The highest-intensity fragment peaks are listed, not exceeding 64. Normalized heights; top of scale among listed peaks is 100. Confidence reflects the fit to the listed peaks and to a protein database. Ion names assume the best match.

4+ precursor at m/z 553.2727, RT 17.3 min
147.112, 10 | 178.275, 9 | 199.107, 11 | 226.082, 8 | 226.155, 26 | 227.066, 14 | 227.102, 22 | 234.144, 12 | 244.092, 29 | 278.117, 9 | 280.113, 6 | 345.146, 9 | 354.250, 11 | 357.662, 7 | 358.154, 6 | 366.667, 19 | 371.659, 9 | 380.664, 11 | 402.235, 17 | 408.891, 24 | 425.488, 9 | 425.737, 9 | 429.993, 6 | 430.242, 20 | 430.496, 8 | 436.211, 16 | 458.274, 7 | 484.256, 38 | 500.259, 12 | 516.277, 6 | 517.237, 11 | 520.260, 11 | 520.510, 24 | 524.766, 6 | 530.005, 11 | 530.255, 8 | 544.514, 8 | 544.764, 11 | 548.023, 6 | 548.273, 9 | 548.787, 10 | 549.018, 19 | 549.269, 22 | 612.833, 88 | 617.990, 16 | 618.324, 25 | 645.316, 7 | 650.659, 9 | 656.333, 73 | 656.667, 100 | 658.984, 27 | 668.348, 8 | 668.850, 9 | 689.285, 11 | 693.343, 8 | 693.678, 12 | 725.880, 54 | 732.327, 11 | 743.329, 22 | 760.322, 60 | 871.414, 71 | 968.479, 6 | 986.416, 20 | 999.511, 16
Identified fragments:
y1 +K 147.112
y2 +S 234.144
y4 +PA 402.235
y5 +N 516.277
y6 +E 645.316
y8 +PE 871.414
y8++ 436.211
y9 +K 999.511
y9++ 500.259
y11++ +PK 612.833
y11+++ 408.891
y13++ +PE 725.880
y13+++ 484.256
y17+++ 617.990
y18+++ +D 656.333
b2 +DQ 244.092
b6 689.285
b6++ 345.146
b7 +A 760.322
b7++ 380.664
b9 +PE 986.416
y12-H2O++ 668.348
b2-H2O 226.082
b2-NH3 227.066
b7-H2O++ 371.659
a7 732.327
precursor-NH3++++ 549.018
PE-CO internal 199.107
PK internal 226.155
PE internal 227.102
PKK internal 354.250
precursor-NH3++++ isotope 549.269
y17+++ isotope 618.324
y18+++ isotope 656.667
y12-H2O++ isotope 668.850
Peptide call: DQDSRSAPEPKKPEENPASK (very strong)
Error: +0.3 ppm
Intensity explained: 74%
Neutral mass: 2209.062 Da
Residues whose order the peaks leave open: D1-Q2, S4-S6, P8-E9, P10-K11, P13-E14, P17-A18

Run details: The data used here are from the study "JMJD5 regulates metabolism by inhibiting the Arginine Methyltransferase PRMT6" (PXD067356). Organisms in this study: Homo sapiens and Mus musculus. Experimental condition: genotype: JMJD5 catalytically dead mutant. Peptides were produced with trypsin as the protease. The measurements used Orbitrap Fusion Lumos as the mass spectrometer and HCD for fragmentation.